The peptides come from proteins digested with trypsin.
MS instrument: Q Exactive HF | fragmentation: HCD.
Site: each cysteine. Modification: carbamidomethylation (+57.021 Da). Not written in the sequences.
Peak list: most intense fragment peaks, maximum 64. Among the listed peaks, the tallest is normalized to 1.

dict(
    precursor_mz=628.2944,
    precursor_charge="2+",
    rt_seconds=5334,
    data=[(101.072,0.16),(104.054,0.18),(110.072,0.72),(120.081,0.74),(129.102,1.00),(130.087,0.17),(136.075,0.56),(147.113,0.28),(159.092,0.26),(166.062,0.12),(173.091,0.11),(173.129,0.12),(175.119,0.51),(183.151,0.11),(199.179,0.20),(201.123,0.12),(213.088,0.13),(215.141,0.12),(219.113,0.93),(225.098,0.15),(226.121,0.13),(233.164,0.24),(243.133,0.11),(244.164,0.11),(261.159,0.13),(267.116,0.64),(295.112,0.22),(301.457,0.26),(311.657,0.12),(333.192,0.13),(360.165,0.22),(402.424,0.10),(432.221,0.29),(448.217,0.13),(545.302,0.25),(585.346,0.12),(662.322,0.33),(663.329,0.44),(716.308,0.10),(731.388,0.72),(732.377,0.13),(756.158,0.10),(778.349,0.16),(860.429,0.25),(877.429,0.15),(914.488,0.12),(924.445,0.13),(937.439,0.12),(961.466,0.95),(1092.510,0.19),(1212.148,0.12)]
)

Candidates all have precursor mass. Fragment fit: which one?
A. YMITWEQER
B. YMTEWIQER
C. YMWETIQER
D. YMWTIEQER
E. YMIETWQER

B (YMTEWIQER). Matches among the b and y ions: 5 for A, 8 for B, 6 for C, 5 for D and 5 for E.

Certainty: secure, 99%
Identified fragments:
175.119: y1
432.221: y3
545.302: y4
731.388: y5
860.429: y6
961.466: y7
1092.510: y8
295.112: b2
267.116: a2
101.072: imm Q
104.054: imm M
136.075: imm Y
159.092: imm W